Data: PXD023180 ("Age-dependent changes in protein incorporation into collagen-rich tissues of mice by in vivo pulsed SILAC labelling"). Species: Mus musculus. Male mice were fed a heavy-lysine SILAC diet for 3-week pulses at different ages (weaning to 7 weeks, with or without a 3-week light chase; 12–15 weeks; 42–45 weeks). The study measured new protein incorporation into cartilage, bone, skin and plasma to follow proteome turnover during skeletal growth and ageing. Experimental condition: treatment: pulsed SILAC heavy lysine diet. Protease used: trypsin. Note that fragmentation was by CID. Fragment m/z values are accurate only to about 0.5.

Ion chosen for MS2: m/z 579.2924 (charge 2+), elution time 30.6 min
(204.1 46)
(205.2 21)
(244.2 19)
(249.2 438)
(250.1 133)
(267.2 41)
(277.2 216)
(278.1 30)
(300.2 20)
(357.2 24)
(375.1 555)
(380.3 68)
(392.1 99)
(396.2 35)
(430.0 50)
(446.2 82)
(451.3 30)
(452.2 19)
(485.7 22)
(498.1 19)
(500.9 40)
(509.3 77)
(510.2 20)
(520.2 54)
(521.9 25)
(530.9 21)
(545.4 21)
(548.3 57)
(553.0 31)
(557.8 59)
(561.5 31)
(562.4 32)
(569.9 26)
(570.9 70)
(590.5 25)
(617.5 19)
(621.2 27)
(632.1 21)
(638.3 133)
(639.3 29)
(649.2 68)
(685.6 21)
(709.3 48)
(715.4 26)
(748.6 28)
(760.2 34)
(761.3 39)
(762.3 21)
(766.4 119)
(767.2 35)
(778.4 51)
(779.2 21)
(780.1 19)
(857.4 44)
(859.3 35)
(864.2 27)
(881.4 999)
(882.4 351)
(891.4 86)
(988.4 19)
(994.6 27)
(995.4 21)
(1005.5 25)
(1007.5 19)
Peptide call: YIDQEELNK[+6.0201] - high, 99%
Modifications: a heavy SILAC label on K9 | Elemental formula: C44[13C]6H78N12O19 | Calculated monoisotopic mass: 1156.5707 Da | Matched intensity: 62% | Bonds covered: 8 of 8 | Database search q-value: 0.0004 | Observed mass: 1156.570 Da
Assignments: 249.2 = a2+, 267.2 = y2+, 277.2 = b2+, 380.3 = y3+, 392.1 = b3+, 509.3 = y4+, 510.2 = y4+ 13C, 520.2 = b4+, 638.3 = y5+, 639.3 = y5+ 13C, 649.2 = b5+, 760.2 = b6-H2O+, 761.3 = b6-NH3+, 762.3 = b6-NH3+ 13C, 766.4 = y6+, 767.2 = y6+ 13C, 778.4 = b6+, 881.4 = y7+, 882.4 = y7+ 13C, 891.4 = b7+, 988.4 = b8-NH3+, 994.6 = y8+, 995.4 = y8+ 13C, 1005.5 = b8+